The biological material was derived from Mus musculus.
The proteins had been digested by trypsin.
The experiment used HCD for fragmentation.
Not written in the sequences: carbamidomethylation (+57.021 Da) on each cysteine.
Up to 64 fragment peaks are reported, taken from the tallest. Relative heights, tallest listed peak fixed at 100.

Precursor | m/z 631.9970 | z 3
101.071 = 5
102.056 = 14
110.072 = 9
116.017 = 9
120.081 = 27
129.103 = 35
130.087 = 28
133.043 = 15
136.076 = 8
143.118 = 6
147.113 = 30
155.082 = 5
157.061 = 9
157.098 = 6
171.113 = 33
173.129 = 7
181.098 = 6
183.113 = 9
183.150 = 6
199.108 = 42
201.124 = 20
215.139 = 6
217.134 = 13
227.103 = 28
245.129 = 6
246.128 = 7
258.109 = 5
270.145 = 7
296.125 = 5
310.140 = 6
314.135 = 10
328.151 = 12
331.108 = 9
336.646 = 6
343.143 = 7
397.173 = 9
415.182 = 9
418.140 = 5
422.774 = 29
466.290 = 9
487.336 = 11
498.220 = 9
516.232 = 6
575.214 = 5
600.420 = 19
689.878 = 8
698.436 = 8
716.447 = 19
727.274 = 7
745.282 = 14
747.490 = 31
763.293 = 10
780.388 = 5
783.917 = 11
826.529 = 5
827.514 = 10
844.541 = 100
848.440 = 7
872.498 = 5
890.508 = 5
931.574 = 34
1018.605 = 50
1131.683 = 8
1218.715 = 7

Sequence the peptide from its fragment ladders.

A precursor at m/z 631.9970 with charge 3+ means a neutral mass of 1892.969 Da.

y ladder as read from the C-terminus, with water plus a proton (19.018) as the base:
y1 147.113: +128.095 = K
y ion 487.336: +340.223 = a gap that this step does not resolve
y ion 600.420: +113.084 = L/I
y ion 747.490: +147.070 = F
y ion 844.541: +97.051 = P
y ion 931.574: +87.033 = S
y ion 1018.605: +87.031 = S
y ion 1131.683: +113.078 = L/I
y ion 1218.715: +87.032 = S
Last y -> MH+ (whole peptide): 675.26 = a gap that this step does not resolve

Here is the b series, read from the N-terminus and starting from a proton (1.007):
b2 199.108: +198.101 = tentatively P + T, order unknown
b3 328.151: +129.043 = E
b4 415.182: +87.031 = S
b5 516.232: +101.050 = T
b7 763.293: +247.061 = tentatively C(+57.02) + S, order unknown

b 516.232 plus y 1218.715 differs from the neutral mass plus two protons by 160.04 = C(+57.02)

So far the sequence reads {198.101}ESTCSLSSPFL{340.223}K, with masses in place of the unread parts. L stands for leucine or isoleucine, which have the same mass.

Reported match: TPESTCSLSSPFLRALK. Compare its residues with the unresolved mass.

The gap of 198.101 is TP, calculated 198.100.
The gap of 340.223 is RAL, calculated 340.222.
Total: 1892.967 Da calculated, 1892.969 Da from the precursor.

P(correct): 0.98
Explained peaks: 147.113 = y1, 487.336 = y4, 600.420 = y5, 747.490 = y6, 844.541 = y7, 422.774 = y7 2+, 931.574 = y8, 466.290 = y8 2+, 1018.605 = y9, 1131.683 = y10, 1218.715 = y11, 689.878 = y12 2+, 783.917 = y14 2+, 848.440 = y15 2+, 199.108 = b2, 328.151 = b3, 415.182 = b4, 516.232 = b5, 763.293 = b7, 129.103 = y1-H2O, 130.087 = y1-NH3, 827.514 = y7-NH3, 181.098 = b2-H2O, 310.140 = b3-H2O, 397.173 = b4-H2O, 498.220 = b5-H2O, 745.282 = b7-H2O, 171.113 = a2, 173.129 = int SL-CO, 183.113 = int SL-H2O, 201.124 = int SL, 217.134 = int PF-CO, 227.103 = int PE, 245.129 = int PF, 296.125 = int PES-H2O, 314.135 = int PES, 575.214 = int PESTC, 698.436 = int PFLRAL, 102.056 = imm. E, 120.081 = imm. F, 133.043 = imm. C(cam)